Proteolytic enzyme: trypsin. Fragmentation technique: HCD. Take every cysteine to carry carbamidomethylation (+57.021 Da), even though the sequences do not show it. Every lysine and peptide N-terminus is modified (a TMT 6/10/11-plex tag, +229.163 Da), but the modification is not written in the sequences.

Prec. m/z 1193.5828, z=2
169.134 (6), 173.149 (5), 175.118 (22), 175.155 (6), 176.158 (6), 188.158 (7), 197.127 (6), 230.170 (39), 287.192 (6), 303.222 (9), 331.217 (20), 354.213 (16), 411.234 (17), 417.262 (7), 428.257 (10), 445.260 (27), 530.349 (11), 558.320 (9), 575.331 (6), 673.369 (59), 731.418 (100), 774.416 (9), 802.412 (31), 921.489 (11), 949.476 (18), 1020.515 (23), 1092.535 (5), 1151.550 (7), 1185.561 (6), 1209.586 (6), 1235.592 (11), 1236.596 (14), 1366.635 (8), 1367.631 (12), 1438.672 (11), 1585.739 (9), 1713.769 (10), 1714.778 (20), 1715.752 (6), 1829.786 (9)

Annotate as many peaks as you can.
175.118  y1
428.257  y4
575.331  y5
731.418  y7
1235.592  y13
1366.635  y14
1713.769  y17
331.217  b1
445.260  b2
673.369  b4
802.412  b5
949.476  b6
1020.515  b7
1151.550  b8
354.213  y3-17
411.234  y4-17
303.222  a1
417.262  a2
530.349  a3
774.416  a5
921.489  a6
169.134  internal PV-28
197.127  internal PV
230.170  intact tag
1236.596  y13 iso1
1367.631  y14 iso1
1714.778  y17 iso1

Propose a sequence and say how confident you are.
TNLDEFAMGSGSTDGVFGPVR
Probability correct: 99%

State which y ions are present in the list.
y1, y4, y5, y7, y13, y14 and y17.

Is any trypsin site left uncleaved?
No site was missed.

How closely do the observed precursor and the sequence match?
The calculated m/z equals 1193.5810; accordingly, the error equals +1.5 ppm.

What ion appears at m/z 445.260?
m/z 445.260 is assigned as b2, that is, the first 2 residues (TN), charge 1+.